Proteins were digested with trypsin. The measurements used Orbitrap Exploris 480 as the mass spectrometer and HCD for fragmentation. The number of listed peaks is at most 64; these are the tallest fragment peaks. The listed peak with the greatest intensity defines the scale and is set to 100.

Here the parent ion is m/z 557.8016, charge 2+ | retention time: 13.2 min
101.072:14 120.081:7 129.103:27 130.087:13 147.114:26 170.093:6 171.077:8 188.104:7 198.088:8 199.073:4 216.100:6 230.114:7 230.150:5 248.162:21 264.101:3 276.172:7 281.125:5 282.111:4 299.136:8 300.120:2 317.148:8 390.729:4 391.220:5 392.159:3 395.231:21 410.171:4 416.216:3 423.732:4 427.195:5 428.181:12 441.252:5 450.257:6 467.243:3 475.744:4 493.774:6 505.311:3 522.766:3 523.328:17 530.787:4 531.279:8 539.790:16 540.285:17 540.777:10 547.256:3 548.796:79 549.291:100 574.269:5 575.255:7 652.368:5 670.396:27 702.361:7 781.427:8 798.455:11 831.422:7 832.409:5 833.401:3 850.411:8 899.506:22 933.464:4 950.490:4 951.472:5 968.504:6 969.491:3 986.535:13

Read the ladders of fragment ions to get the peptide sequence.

For precursor m/z 557.8016 and charge 2+: neutral mass 1113.589 Da.

Stepping through the y ions from the C-terminus, beginning from water plus a proton (19.018):
y1 147.114: +128.096 = K
y2 248.162: +101.048 = T
y3 395.231: +147.069 = F
y4 523.328: +128.097 = K
y5 670.396: +147.068 = F
y6 798.455: +128.059 = Q
y7 899.506: +101.051 = T
y8 986.535: +87.029 = S
Gap from the last y ion to MH+: 128.06 = Q

b series, N-terminal residue first, counted from a proton (1.007):
b2 216.100: +215.093 = possibly N + T, or Q + S (order not shown)
b3 317.148: +101.048 = T

The match is the peptide QSTQFKFTK. Its calculated mass is 1113.582 Da.

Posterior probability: 0.99
Peaks accounted for: 549.291: precursor-NH3++, 548.796: precursor-H2O++, 670.396: y5+, 129.103: y1-H2O+, 147.114: y1+, 899.506: y7+, 395.231: y3+, 248.162: y2+, 523.328: y4+, 101.072: a1+, 130.087: y1-NH3+, 986.535: y8+, 428.181: b4-NH3+, 798.455: y6+, 850.411: b7-NH3+, 781.427: y6-NH3+, 198.088: b2-H2O+, 317.148: b3+, 299.136: b3-H2O+, 188.104: a2+, 575.255: b5-NH3+, 230.114: internal TQ, 120.081: immonium F, 702.361: b6-H2O+, 276.172: internal FK, 216.100: b2+, 450.257: y7++, 493.774: y8++, 951.472: b8-NH3+, 441.252: y7-H2O++, 427.195: b4-H2O+, 230.150: y2-H2O+, 574.269: b5-H2O+, 391.220: y6-NH3++, 390.729: y6-H2O++, 475.744: b8-H2O++, 199.073: b2-NH3+, 300.120: b3-NH3+